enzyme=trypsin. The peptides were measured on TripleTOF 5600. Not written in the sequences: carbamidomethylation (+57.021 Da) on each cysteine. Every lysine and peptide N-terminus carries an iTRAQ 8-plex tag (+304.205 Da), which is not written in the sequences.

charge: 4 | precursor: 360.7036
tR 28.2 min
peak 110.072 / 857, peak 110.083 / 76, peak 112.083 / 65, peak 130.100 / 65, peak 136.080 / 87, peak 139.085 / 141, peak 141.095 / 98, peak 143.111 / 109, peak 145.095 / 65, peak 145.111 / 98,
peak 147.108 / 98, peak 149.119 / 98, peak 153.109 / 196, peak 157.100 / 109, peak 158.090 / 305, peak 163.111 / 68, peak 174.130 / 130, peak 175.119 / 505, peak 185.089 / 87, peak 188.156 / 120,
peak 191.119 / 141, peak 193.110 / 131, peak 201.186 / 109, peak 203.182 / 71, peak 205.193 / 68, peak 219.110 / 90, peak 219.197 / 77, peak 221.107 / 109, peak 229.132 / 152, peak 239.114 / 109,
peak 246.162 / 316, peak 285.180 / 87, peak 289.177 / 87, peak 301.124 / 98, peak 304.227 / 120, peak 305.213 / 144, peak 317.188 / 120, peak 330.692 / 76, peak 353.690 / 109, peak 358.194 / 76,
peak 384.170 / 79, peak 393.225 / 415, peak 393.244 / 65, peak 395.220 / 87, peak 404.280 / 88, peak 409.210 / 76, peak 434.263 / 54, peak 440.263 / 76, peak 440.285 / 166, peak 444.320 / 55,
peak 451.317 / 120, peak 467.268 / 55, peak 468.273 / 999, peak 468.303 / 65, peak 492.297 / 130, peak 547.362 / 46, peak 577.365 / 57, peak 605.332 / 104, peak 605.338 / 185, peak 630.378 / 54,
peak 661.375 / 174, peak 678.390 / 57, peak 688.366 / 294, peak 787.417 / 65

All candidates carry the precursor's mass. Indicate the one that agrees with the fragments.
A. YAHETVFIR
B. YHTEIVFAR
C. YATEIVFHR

Answer: B

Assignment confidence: 99%
Assigned peaks: {"175.119": "y1 +R", "393.225": "y3 +FA", "492.297": "y4 +V", "468.273": "b1 +Y", "605.332": "b2 +H", "353.690": "b3++ +T", "158.090": "y1-NH3", "229.132": "y2-NH3", "688.366": "b3-H2O", "409.210": "b4-H2O++", "440.285": "a1", "678.390": "a3", "191.119": "internal-FA-CO", "219.110": "internal-FA", "239.114": "internal-HT", "110.072": "imm. H", "305.213": "tag ion"}